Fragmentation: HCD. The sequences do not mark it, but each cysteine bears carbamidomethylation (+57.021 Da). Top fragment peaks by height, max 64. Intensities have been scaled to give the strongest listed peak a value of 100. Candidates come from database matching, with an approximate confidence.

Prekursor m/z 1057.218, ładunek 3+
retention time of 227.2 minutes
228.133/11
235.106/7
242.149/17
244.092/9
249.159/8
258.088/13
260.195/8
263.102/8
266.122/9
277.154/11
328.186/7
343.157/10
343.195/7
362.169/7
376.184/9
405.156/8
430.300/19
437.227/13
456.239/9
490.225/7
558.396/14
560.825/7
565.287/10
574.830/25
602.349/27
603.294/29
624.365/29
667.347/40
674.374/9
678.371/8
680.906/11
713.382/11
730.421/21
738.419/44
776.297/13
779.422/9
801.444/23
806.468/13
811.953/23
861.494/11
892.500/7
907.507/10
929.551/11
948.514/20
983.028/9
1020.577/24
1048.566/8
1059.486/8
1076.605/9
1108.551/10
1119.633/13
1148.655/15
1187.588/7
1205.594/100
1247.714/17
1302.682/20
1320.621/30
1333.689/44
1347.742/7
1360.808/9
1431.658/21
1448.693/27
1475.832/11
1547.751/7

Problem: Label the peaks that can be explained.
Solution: [(228.13, "int(QV)"), (235.11, "int(DF-CO)"), (242.15, "int(QL)"), (244.09, "int(QD)"), (258.09, "int(PC)"), (260.20, "y2"), (263.10, "int(DF)"), (266.12, "int(HQ)"), (328.19, "int(VLD)"), (343.16, "int(VQD)"), (343.20, "int(QLT)"), (362.17, "int(DFV)"), (376.18, "int(LDF)"), (405.16, "int(PCF)"), (430.30, "y4"), (437.23, "int(LWH)"), (490.23, "int(DFVQ)"), (565.29, "int(LWHQ)"), (574.83, "b9++"), (602.35, "y6"), (603.29, "y11++"), (624.37, "b10++"), (680.91, "b11++"), (713.38, "y7-NH3"), (738.42, "b12++"), (801.44, "y8"), (806.47, "b6"), (811.95, "b13++"), (861.49, "b14++"), (907.51, "b7"), (948.51, "y9"), (983.03, "b16++"), (1108.55, "y10"), (1148.66, "b9"), (1187.59, "y11-H2O"), (1205.59, "y11"), (1247.71, "b10"), (1320.62, "y12"), (1360.81, "b11"), (1431.66, "y13-NH3"), (1448.69, "y13"), (1475.83, "b12"), (1547.75, "y14")]

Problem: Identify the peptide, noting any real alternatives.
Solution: KLWHQLTLQVLDFVQDPCFAQGDGLIK
Conf.: 99%